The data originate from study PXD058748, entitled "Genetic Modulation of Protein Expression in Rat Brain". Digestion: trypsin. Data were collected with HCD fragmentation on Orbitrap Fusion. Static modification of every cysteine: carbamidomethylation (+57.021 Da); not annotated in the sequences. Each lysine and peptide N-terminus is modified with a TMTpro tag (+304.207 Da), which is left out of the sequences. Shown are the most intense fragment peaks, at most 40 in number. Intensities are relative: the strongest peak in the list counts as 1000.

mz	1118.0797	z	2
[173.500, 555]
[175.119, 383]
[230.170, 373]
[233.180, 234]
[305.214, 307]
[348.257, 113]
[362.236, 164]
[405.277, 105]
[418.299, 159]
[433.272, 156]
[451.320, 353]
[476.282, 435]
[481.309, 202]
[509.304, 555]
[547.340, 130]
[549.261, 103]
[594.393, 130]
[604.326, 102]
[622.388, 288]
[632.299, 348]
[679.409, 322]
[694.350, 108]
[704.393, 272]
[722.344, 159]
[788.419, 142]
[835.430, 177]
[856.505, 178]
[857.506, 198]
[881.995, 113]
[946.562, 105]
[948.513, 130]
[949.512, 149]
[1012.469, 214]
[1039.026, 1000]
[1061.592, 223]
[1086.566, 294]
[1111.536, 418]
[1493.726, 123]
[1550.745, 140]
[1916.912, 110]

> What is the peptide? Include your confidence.
QCELLLEEPDLDSTIR
Estimated probability: 0.99
Other contenders: none

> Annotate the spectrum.
y1: 175.119
y4: 476.282
y6: 704.393
b1: 433.272
b3: 722.344
b4: 835.430
b5: 948.513
b6: 1061.592
a1: 405.277
a3: 694.350
whole tag: 305.214
b5 iso1: 949.512
Probable co-eluting peptide: GFIGPGIDVPAPDM(ox)STGER (2+), giving b2 509.304, y5 549.261, b3 622.388, b4 679.409, b7 946.562